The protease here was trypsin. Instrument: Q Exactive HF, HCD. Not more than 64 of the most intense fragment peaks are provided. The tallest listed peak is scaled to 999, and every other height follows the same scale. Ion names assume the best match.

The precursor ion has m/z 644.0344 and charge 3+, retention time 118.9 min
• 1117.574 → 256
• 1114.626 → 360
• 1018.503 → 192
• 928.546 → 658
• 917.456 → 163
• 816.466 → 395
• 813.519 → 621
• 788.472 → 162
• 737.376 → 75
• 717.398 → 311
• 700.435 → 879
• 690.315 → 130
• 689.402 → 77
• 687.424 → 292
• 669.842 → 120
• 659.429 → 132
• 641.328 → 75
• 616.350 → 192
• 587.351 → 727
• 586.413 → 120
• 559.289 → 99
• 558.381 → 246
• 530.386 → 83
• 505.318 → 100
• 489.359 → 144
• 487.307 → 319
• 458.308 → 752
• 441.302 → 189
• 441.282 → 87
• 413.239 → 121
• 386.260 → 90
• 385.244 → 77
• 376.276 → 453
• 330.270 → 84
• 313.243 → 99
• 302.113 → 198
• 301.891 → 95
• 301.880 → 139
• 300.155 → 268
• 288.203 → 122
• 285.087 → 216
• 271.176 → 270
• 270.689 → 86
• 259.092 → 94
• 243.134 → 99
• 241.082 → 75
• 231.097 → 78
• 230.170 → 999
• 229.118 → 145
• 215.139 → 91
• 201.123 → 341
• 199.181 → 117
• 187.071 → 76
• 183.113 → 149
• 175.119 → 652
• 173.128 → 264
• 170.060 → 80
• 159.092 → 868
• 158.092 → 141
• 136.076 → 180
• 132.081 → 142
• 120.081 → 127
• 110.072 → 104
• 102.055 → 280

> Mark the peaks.
  102.055 E immonium
  158.092 y1-17
  159.092 W immonium
  173.128 a2
  175.119 y1
  183.113 b2-18
  187.071 EG internal
  201.123 b2
  215.139 IE-28 internal
  229.118 DI internal
  230.170 whole tag
  231.097 EE-28 internal
  241.082 EE-18 internal
  243.134 IE internal
  259.092 EE internal
  270.689 b3-18^2
  271.176 y2-17
  288.203 y2
  300.155 IEG internal
  302.113 WD internal
  413.239 IIEG internal
  441.282 y4-17
  458.308 y4
  487.307 K[TMT6plex]E internal
  530.386 a3
  558.381 b3
  559.289 b7^2
  587.351 y5
  616.350 K[TMT6plex]EE internal
  659.429 a4
  687.424 b4
  700.435 y6
  717.398 TK[TMT6plex]EE internal
  788.472 a5
  813.519 y7
  816.466 b5
  928.546 y8
  1114.626 y9
  1117.574 b7

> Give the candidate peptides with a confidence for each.
VTK[TMT6plex]EEWDIIEGLIR 0.99

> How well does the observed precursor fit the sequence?
Calculation gives m/z 644.0331, hence an error of +2.0 ppm.

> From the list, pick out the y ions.
y1, y2, y4, y5, y6, y7, y8 and y9.